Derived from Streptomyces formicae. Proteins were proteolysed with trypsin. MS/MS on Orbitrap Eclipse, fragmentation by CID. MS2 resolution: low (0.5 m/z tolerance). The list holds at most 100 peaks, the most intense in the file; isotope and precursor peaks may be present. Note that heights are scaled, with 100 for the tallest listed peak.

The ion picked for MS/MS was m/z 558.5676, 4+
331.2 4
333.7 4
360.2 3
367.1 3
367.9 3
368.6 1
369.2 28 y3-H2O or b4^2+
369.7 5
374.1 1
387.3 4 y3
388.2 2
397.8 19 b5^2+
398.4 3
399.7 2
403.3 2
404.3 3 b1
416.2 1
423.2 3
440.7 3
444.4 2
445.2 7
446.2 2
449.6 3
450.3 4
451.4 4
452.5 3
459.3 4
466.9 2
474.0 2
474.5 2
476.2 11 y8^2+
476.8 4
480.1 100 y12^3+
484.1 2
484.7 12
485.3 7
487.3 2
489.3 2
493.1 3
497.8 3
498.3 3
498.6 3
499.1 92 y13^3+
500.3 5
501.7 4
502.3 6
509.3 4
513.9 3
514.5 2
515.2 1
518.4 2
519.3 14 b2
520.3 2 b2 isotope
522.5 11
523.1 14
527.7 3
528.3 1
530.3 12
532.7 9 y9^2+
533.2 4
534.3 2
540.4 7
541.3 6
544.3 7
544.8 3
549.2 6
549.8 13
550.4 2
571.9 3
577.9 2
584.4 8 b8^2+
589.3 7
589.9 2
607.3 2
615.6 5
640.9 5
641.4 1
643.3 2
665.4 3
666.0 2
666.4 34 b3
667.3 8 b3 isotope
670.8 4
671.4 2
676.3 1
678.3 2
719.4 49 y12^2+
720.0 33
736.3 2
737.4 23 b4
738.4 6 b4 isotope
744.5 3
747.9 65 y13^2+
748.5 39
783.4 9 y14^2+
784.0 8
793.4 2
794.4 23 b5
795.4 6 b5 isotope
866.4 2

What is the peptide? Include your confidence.
(+304.21)-VDFAGPYLLAHQDLLVR 0.99